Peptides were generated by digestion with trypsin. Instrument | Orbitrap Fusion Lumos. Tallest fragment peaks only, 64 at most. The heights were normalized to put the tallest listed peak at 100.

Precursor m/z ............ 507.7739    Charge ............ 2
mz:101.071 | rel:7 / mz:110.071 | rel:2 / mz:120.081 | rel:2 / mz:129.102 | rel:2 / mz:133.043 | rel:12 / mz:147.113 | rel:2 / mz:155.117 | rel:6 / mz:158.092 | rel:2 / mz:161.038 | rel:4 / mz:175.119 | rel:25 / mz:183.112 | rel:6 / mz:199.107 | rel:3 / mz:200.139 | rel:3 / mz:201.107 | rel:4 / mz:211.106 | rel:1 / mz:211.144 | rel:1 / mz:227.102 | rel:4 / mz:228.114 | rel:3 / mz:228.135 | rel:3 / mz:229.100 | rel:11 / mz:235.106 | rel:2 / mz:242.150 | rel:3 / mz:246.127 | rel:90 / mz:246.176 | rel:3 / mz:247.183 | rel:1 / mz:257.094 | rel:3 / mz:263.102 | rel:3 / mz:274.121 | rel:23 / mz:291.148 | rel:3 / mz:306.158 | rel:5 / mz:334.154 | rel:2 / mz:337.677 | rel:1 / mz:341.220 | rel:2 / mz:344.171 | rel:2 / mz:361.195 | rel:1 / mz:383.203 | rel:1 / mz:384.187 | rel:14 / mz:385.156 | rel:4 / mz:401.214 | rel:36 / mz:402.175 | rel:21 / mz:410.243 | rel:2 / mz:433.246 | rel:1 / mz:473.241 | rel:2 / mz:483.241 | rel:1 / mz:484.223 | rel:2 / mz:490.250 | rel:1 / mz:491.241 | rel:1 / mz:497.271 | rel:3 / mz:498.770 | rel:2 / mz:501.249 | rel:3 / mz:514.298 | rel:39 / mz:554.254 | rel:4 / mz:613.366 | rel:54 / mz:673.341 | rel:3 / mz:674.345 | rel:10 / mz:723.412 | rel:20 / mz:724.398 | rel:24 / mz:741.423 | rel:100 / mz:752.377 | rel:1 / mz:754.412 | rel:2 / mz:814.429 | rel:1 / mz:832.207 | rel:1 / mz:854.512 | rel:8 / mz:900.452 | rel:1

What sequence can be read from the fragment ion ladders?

With m/z 507.7739 and charge 2+, the precursor has a neutral mass of 1013.533 Da.

Take water plus a proton (19.018) as the start and read the y series from the C-terminus:
y1 175.119: +156.101 = R
y3 401.214: +226.095 = a gap that may be E + P (this step gives no order)
y4 514.298: +113.084 = L/I
y5 613.366: +99.068 = V
y6 741.423: +128.057 = Q
y7 854.512: +113.089 = L/I
The whole peptide (MH+) lies 160.03 above the last y ion, matching C(+57.02)

Reading from the N-terminal end, the b series starts at a proton (1.007):
b2 274.121: +273.114 = a gap that may be C(+57.02) + L/I, or S + W (this step gives no order)
b4 501.249: +227.128 = a gap that may be A + R, or L/I + N, or Q + V (this step gives no order)

Partial sequence: C(+57.02)LQVL<226.095>R. Mass does not tell L from I, so L stands for either.

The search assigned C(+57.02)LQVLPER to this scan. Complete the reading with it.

- PE: calculated 226.095, observed 226.095
Whole peptide: calculated 1013.533 Da, measured 1013.533.

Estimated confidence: very strong, 99%
Matched peaks:
  101.07 immonium Q
  133.04 a1
  158.09 y1-NH3
  175.12 y1
  199.11 int PE-CO
  200.14 int QV-CO
  211.14 int LP
  227.10 int PE
  228.14 int QV
  242.15 int LQ
  246.13 a2
  274.12 b2
  341.22 int LQV
  383.20 y3-H2O
  384.19 y3-NH3
  385.16 b3-NH3
  401.21 y3
  483.24 b4-H2O
  484.22 b4-NH3
  497.27 y4-NH3
  498.77 parent-H2O++
  501.25 b4
  514.30 y4
  613.37 y5
  723.41 y6-H2O
  724.40 y6-NH3
  741.42 y6
  854.51 y7